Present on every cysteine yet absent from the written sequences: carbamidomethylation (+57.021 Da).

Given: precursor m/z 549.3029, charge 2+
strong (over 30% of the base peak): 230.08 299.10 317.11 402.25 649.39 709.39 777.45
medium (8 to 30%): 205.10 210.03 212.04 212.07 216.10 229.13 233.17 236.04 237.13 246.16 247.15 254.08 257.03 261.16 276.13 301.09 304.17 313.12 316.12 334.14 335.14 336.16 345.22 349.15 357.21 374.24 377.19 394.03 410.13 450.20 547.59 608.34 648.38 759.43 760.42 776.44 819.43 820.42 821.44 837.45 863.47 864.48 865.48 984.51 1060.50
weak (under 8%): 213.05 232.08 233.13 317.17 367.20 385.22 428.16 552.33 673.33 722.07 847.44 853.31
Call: IFQTYANIK
Probability: 99%
Modifications: none
Matched intensity: 19%
Bonds covered: 5 of 8
Protein: Ribosome biogenesis ATPase RIX7 (RIX7, Q07844)
Species: Saccharomyces cerevisiae
Observed mass: 1096.591 Da
Order not fixed by the main ion series: Y5-A6, N7-K9
Peak labels: 233.17 (a2), 261.16 (b2), 357.21 (y3-NH3), 374.24 (y3), 608.34 (y5), 709.39 (y6), 819.43 (y7-H2O), 820.42 (y7-NH3), 837.45 (y7), 984.51 (y8)

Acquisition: The sample material stems from Saccharomyces cerevisiae. The sample: material: cells; treatment: GFP-Trap pull-down of NS-mtGFP; medium: SLac-Ura with 0.5% galactose; time: 20 h growth; extract: on-bead tryptic digest. The proteins were cleaved with trypsin. The experiment used impact II as its mass spectrometer. Peaks come from MaxQuant's processed lists, in which most multiply charged fragments are given as 1+.